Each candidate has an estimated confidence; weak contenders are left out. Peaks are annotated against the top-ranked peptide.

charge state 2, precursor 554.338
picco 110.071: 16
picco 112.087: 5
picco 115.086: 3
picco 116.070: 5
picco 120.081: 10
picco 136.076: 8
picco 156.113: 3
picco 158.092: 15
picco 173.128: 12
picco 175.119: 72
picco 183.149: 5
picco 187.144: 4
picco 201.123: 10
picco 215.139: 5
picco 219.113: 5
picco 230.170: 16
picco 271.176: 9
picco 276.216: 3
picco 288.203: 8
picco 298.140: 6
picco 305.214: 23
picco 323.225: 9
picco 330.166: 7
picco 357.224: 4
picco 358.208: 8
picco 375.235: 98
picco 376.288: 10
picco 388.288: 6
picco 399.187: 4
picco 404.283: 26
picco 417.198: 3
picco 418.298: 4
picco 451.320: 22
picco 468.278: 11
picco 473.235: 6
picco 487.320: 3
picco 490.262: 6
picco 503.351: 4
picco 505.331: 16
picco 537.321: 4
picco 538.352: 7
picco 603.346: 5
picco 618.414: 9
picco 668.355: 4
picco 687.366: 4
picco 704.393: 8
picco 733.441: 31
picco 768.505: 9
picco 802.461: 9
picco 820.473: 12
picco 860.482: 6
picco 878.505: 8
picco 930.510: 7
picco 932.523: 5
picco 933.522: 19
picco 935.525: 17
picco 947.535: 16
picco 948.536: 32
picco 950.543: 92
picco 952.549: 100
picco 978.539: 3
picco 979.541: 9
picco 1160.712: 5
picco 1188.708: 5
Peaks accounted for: imm. R-NH3 (112.087); y(1)-NH3 (158.092); y(1) (175.119); y(2)-NH3 (271.176); y(2) (288.203); intact tag (305.214); internal TLD (330.166); y(3)-H2O (357.224); y(3)-NH3 (358.208); y(3) (375.235); a(1) (376.288); b(1) (404.283); internal TLDS (417.198); y(4)-NH3 (473.235); b(2)-H2O (487.320); y(4) (490.262); b(2) (505.331); y(5) (603.346); b(3) (618.414); y(6)-NH3 (687.366); y(6) (704.393); b(4) (733.441); b(5)-H2O (802.461); b(5) (820.473)
ID: (tmtpro)-VTLDSLR (prob. 99%)
PTMs: a TMTpro tag on the N-terminus; Chemical formula: C42[13C]7H87N11[15N]2O15; Theoretical neutral mass: 1106.6620 Da; Bond coverage: 6 of 6; Source protein: Integrin alpha-1 (Itga1, Q3V3R4); Protein's organism: Mus musculus; Observed mass: 1106.661 Da; Order not shown by the fragments: none

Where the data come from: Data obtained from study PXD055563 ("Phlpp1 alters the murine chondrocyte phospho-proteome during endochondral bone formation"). The sample under study is from Mus musculus. Conditions of this sample: material: chondrocytes; extract: total protein (unenriched); fraction: 07. Digest: trypsin. MS instrument: Orbitrap Fusion Lumos.